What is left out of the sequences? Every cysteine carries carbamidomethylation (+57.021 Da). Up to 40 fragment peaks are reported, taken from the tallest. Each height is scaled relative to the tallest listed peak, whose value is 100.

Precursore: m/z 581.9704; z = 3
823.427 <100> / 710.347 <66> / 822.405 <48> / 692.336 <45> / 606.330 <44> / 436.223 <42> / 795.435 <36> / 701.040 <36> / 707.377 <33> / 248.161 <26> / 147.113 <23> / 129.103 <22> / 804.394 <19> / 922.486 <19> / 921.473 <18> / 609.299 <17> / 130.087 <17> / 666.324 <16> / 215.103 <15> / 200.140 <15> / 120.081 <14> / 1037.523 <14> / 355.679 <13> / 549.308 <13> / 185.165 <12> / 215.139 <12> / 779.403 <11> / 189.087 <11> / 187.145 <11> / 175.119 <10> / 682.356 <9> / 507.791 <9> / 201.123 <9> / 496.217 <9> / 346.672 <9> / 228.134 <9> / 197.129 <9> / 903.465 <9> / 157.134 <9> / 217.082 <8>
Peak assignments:
129.103 → y1-18
130.087 → y1-17
147.113 → y1
187.145 → internal TL-28
189.087 → internal DT-28
197.129 → internal TL-18
215.103 → internal VD
215.139 → internal TL
217.082 → internal DT
228.134 → internal GIG
248.161 → y2
346.672 → b6-18^2+
355.679 → b6^2+
436.223 → y4
496.217 → b4
549.308 → y5
606.330 → y6
609.299 → b5
682.356 → a6
692.336 → b6-18
707.377 → y7
710.347 → b6
795.435 → a7
804.394 → y8-18
822.405 → y8
823.427 → b7
903.465 → y9-18
921.473 → y9
1037.523 → b9
Match: QEHTLTLVDTGIGMTK
Probability correct: 99%
Modifications: none
Chemical formula: C74H126N20O26S
Theoretical neutral mass: 1742.8873 Da
Mass error: +1.2 ppm
Share of listed intensity explained: 82%
Bond coverage: 11 of 15
Observed mass: 1742.889 Da
Order not shown by the fragments: Q1-T4, G13-M14

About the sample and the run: Source organism: Homo sapiens. Recorded for this sample: method: Q Exactive, LC-MS/MS. The experiment used HCD for fragmentation.